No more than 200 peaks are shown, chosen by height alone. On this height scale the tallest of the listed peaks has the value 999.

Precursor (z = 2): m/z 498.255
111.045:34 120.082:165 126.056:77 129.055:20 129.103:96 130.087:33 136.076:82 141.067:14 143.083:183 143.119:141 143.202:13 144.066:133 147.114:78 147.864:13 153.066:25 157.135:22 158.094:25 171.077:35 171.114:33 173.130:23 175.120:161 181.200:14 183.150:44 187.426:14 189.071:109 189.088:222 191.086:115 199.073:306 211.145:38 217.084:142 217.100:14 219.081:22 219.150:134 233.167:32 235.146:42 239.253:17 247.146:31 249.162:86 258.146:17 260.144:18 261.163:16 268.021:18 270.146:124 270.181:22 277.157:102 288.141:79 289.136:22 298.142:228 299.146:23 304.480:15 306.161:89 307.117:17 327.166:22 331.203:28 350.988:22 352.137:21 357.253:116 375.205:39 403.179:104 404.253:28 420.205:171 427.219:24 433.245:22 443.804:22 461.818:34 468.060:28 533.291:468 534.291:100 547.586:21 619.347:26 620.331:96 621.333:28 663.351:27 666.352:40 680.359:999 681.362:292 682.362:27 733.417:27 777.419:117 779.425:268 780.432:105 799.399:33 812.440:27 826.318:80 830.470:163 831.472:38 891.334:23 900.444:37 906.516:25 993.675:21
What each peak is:
| m/z | ion |
|---|---|
| 175.120 | y1+ +R |
| 306.161 | y2+ +M |
| 420.205 | y3+ +N |
| 533.291 | y4+ +L |
| 680.359 | y5+ +F |
| 779.425 | y6+ +V |
| 217.084 | b2+ +DT |
| 158.094 | y1-NH3+ |
| 289.136 | y2-NH3+ |
| 403.179 | y3-NH3+ |
| 199.073 | b2-H2O+ |
| 298.142 | b3-H2O+ |
| 189.088 | a2+ |
| 219.150 | int. VF-CO |
| 233.167 | int. FL-CO |
| 247.146 | int. VF |
| 261.163 | int. FL |
| 375.205 | int. FLN |
| 120.082 | imm. F |
| 299.146 | b3-H2O+ isotope |
| 534.291 | y4+ isotope |
| 681.362 | y5+ isotope |
| 682.362 | y5+ 2nd isotope |
| 780.432 | y6+ isotope |
Ranking:
* DTVFLNMR 0.99
Formula: C43H70N12O13S; Calculated monoisotopic mass: 994.4906 Da; Backbone bonds with an ion: 6 of 7; Protein match: ICOS ligand (ICOSLG, O75144); Residues: 187-194; Taxon: Homo sapiens; Measured neutral mass: 994.495 Da; Order taken from the database: D1-T2

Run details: Sample source (organism): Homo sapiens. Tandem mass spectra were obtained by HCD.